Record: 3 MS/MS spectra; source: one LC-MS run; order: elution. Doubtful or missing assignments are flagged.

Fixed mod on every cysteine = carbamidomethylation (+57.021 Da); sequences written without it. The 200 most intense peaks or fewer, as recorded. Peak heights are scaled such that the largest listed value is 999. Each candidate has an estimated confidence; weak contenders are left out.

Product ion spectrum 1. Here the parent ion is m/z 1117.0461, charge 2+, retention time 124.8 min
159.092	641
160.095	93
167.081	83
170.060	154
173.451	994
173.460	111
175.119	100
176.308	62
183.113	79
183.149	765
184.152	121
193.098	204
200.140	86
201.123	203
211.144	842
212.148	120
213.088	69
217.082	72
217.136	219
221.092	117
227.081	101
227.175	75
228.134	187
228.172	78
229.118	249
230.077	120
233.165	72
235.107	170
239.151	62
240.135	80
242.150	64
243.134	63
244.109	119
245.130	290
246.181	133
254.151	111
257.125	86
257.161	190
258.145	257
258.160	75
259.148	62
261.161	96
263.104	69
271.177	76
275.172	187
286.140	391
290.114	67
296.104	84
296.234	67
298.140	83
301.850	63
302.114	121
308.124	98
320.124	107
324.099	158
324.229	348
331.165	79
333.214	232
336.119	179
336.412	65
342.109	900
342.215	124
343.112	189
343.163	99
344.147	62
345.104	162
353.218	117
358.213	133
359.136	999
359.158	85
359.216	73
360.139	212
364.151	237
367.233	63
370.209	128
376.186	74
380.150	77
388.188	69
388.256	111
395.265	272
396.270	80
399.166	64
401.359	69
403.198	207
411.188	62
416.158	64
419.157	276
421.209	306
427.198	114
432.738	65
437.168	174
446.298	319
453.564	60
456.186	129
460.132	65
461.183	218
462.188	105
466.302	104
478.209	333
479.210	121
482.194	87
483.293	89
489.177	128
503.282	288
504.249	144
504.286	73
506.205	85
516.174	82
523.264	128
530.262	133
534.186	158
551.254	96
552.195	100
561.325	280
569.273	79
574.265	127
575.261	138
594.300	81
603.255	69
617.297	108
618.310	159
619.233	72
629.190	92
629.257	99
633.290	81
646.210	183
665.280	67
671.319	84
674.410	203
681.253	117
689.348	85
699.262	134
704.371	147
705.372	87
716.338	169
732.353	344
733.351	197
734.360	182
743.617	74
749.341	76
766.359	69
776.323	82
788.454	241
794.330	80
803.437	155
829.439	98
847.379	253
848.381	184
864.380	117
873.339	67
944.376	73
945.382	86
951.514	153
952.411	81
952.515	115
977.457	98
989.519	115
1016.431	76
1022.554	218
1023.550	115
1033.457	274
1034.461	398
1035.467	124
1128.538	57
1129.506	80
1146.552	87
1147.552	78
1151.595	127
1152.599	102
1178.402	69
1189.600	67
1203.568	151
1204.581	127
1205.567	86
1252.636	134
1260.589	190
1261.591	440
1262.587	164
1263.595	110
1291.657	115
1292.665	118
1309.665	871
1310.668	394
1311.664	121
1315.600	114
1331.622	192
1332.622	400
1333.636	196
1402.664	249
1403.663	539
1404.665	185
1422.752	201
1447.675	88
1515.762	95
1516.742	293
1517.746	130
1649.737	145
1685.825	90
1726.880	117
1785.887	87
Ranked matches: unassigned
Observed mass: 2232.078 Da

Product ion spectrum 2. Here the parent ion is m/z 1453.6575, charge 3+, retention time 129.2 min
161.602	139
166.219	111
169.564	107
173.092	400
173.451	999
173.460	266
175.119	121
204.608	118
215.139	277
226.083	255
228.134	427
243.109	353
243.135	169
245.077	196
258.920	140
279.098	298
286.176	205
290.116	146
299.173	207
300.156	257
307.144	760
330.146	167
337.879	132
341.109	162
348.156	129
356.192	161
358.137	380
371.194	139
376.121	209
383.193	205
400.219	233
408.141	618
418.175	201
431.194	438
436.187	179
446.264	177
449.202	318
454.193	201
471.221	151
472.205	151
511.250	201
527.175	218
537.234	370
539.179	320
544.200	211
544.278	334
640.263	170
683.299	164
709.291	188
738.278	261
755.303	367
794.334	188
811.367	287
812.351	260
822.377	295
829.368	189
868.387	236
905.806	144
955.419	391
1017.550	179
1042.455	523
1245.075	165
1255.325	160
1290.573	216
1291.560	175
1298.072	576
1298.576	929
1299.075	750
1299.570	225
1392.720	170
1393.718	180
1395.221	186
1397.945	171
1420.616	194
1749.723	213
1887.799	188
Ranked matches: no confident match
Observed mass: 4357.951 Da

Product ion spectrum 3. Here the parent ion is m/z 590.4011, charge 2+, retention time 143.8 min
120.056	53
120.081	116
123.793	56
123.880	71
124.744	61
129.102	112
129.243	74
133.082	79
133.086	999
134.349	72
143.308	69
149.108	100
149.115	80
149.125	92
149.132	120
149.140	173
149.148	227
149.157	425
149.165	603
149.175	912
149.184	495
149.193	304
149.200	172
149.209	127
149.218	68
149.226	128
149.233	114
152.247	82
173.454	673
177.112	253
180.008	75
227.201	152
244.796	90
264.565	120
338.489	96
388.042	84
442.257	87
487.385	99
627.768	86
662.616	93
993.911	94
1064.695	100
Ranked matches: none found
Observed mass: 1178.788 Da

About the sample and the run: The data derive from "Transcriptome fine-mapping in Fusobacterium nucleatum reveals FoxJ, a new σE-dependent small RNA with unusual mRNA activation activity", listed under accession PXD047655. The sample material stems from Fusobacterium nucleatum subsp. nucleatum ATCC 23726. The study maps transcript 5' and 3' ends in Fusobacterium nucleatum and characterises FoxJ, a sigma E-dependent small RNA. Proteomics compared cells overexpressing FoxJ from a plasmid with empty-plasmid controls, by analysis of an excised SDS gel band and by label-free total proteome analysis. Sample details: strain: ATCC 23726; material: cells; genome: NZ_CP028109.1. The enzyme used for digestion was trypsin. Acquired on Orbitrap Fusion with HCD.